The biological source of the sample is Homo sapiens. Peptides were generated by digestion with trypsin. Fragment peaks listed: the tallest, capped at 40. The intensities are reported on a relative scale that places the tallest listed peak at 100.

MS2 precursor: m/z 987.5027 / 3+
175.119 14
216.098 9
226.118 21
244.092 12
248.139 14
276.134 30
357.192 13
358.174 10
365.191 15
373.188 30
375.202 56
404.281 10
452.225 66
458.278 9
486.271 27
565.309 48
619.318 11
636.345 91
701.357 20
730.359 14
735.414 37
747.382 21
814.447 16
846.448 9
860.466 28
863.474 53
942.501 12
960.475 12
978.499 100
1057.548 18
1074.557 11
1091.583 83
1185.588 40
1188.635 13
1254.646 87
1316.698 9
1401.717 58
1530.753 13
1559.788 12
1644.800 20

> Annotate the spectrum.
y1 (175.119), y2 (365.191), y3 (452.225), y4 (565.309), y5 (636.345), y6 (735.414), y7 (863.474), y8 (978.499), y9 (1091.583), y10 (1254.646), y11 (1401.717), y11²⁺ (701.357), y12 (1530.753), y13 (1644.800), b2 (276.134), b3 (375.202), b6 (747.382), b7 (860.466), b10 (1188.635), b11 (1316.698), b13 (1559.788), y5-NH3 (619.318), y7-NH3 (846.448), y9-NH3 (1074.557), b3-H2O (357.192), b3-NH3 (358.174), b6-NH3 (730.359), b9-H2O (1057.548), a2 (248.139), internal SQ (216.098), internal PQ (226.118), internal NE (244.092), internal PQF (373.188), internal PQFI (486.271)

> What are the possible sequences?
QFVPQFISQLQNEFYLDQVALSW(kyn)R (fairly confident, 90%)